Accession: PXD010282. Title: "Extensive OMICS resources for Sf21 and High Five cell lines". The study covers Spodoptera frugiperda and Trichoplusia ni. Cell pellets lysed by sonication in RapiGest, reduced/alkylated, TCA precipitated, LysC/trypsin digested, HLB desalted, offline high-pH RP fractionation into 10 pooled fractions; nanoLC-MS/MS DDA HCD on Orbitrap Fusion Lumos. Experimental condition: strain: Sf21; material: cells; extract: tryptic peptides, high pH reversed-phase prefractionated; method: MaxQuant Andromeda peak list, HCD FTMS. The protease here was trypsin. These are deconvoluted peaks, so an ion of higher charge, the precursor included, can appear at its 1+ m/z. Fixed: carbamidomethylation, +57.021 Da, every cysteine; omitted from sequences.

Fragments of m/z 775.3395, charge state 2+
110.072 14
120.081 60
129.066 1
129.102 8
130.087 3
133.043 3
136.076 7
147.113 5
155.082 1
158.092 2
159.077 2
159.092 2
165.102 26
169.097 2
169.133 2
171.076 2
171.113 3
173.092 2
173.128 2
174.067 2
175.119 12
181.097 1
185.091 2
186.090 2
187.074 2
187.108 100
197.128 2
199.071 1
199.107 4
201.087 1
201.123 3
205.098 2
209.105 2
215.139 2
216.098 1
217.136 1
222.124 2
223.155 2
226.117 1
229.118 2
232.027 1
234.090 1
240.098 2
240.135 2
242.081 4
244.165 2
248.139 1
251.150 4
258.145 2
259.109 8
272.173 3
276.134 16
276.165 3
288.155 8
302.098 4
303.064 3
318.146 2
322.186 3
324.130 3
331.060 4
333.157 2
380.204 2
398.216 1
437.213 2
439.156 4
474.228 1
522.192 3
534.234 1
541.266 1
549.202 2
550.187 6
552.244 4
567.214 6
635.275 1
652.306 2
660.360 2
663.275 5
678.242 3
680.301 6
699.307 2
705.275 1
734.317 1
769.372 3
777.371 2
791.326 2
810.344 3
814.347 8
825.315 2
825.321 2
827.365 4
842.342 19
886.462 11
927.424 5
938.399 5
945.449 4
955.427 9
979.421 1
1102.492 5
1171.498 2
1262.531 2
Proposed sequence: FQQDDAHIFCTPA [99%]
PTMs: only the fixed ones; Molecular formula: C68H96N18O22S; Precursor error: -1.5 ppm; Intensity explained: 57%; Bond coverage: 6 of 12; Precursor neutral mass: 1548.664 Da; Peptide ends: one end was not made by the enzyme; Residues the ladder does not order: F1-Q2, Q3-H7, P12-A13
Annotation: {"110.07": "imm H", "120.08": "imm F", "133.04": "imm C(cam)", "169.10": "y2-H2O", "171.11": "int TP-CO", "181.10": "int TP-H2O", "187.11": "y2", "199.11": "int TP", "209.11": "int AH", "223.16": "int HI-CO", "248.14": "a2", "251.15": "int HI", "259.11": "b2-NH3", "276.13": "b2", "288.16": "y3", "302.10": "int DDA", "322.19": "int AHI", "324.13": "int DAH", "398.22": "int HIF", "437.21": "int DAHI", "439.16": "int DDAH", "814.35": "a7", "825.32": "b7-NH3", "842.34": "b7", "938.40": "b8-NH3", "955.43": "b8", "1102.49": "b9", "1262.53": "b10"}